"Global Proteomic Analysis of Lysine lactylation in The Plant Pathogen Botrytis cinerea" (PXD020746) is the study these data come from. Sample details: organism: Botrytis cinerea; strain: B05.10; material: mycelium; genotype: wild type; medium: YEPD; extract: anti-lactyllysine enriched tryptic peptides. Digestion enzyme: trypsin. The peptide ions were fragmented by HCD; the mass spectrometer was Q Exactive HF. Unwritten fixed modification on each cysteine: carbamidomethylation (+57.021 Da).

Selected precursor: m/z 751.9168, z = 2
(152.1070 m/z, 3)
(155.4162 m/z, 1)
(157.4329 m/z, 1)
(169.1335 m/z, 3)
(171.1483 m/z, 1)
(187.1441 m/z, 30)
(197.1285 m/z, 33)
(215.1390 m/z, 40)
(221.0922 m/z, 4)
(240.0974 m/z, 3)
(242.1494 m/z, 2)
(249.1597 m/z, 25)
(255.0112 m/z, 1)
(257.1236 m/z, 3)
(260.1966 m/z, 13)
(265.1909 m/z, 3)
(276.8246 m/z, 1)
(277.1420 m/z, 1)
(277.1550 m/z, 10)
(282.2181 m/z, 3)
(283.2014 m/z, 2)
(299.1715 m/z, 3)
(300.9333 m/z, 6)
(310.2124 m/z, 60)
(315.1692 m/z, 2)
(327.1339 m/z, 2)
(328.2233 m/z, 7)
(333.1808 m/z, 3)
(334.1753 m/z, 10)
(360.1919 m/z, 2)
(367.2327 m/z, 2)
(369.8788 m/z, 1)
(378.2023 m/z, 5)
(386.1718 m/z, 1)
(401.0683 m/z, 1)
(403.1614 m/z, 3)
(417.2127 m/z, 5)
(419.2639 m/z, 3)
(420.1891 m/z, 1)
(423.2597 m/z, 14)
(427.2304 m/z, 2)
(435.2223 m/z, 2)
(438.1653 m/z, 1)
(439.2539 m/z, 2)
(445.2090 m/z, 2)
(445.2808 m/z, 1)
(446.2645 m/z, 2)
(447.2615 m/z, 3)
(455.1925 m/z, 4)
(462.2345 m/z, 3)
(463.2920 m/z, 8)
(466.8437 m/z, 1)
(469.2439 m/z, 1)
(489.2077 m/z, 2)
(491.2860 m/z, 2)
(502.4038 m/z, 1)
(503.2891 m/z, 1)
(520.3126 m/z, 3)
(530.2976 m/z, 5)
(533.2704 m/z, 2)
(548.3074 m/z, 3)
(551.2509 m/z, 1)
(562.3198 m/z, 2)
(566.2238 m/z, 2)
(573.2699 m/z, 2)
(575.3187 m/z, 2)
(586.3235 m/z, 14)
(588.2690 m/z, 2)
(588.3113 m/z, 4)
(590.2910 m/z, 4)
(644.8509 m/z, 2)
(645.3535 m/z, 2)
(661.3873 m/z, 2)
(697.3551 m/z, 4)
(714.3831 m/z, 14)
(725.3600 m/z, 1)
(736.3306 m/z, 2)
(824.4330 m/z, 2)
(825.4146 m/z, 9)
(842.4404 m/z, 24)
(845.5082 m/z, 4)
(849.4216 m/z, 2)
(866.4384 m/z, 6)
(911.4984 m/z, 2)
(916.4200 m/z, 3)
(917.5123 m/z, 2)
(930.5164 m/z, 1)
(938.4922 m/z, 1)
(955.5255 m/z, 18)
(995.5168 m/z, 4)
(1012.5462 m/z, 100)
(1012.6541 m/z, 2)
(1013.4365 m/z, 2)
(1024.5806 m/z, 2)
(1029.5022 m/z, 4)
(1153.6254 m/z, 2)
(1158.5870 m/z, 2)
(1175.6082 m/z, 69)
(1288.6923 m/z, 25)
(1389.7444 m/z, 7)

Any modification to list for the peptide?
No, nothing to report.

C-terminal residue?
K, that is, lysine.

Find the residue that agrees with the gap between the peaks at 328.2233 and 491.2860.
The two peaks differ by 163.0627; this matches tyrosine (Y), residue mass 163.0633.

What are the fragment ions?
y2 +IK = 260.1966; y3 +Y = 423.2597; y4 +Y = 586.3235; y5 +Q = 714.3831; y6 +Q = 842.4404; y7 +L = 955.5255; y8 +G = 1012.5462; y9 +Y = 1175.6082; y9²⁺ = 588.3113; y10 +L = 1288.6923; y10²⁺ = 644.8509; y11 +T = 1389.7444; b2 +LT = 215.1390; b3 +L = 328.2233; b4 +Y = 491.2860; b5 +G = 548.3074; b6 +L = 661.3873; b8 +QQ = 917.5123; y5-NH3 = 697.3551; y6-NH3 = 825.4146; y7-NH3 = 938.4922; y8-NH3 = 995.5168; y9-NH3 = 1158.5870; b2-H2O = 197.1285; b3-H2O = 310.2124; b5-H2O = 530.2976; a2 = 187.1441; a4 = 463.2920; a5 = 520.3126; int(YG) = 221.0922; int(LQ) = 242.1494; int(LY-CO) = 249.1597; int(QQ) = 257.1236; int(LY) = 277.1550; int(GLQ) = 299.1715; int(YY) = 327.1339; int(LYG) = 334.1753; int(TLY-H2O) = 360.1919; int(TLY) = 378.2023; int(QQY) = 420.1891; int(GLQQ) = 427.2304; int(TLYG) = 435.2223; int(LYGL) = 447.2615; int(QYY) = 455.1925; int(YGLQ) = 462.2345; int(LQQY) = 533.2704; y10²⁺ M+1 = 645.3535

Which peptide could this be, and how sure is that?
LTLYGLQQYYIK (near certain, 99%)

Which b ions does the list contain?
b2, b3, b4, b5, b6 and b8.

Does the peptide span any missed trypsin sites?
No site was missed.

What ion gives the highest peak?
The peak at m/z 1012.5462 is assigned to y8, which represents the last 8 residues (GLQQYYIK), charge 1+.